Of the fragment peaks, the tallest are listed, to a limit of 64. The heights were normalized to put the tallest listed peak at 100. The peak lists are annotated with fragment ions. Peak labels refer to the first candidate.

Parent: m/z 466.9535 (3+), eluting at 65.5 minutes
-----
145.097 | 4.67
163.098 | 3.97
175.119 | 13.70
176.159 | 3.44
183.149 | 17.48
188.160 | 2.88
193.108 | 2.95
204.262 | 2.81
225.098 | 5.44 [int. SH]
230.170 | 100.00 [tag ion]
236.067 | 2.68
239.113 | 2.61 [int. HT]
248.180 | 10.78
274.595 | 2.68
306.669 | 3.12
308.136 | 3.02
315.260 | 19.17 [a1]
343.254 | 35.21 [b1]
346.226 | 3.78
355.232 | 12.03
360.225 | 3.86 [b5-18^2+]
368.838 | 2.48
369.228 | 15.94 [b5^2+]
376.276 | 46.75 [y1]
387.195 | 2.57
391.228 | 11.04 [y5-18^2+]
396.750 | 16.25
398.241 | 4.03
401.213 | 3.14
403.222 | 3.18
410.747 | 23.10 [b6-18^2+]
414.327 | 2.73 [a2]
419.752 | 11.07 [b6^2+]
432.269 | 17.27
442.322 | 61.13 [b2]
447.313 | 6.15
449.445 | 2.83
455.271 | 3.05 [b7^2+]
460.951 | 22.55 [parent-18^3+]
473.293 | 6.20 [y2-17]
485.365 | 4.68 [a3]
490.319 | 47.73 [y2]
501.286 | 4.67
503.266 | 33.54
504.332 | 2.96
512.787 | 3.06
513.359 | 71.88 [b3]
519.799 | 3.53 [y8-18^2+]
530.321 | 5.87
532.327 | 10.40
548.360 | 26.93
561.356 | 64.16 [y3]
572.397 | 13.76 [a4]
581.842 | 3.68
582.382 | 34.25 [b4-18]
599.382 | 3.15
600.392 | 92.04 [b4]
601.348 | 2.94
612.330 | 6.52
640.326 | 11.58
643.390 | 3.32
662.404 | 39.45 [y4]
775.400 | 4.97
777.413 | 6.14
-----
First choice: [TMT6plex]-IVASHTANK[TMT6plex]
Certainty: 99%
PTMs: a TMT 6/10/11-plex tag on the N-terminus and a TMT 6/10/11-plex tag on K9
Molecular formula: C56[13C]8H109N15[15N]2O17
Precursor error: -0.7 ppm
Species: Homo sapiens
Neutral mass: 1397.839 Da

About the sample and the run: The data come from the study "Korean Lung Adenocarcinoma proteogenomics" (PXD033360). Source organism: Homo sapiens. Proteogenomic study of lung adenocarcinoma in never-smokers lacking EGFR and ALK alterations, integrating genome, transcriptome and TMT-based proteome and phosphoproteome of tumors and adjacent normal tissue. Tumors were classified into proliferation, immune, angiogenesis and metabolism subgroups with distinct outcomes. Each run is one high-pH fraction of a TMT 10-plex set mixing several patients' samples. Peptides were generated by digestion with trypsin. Fragmentation by HCD; spectra measured on Q Exactive.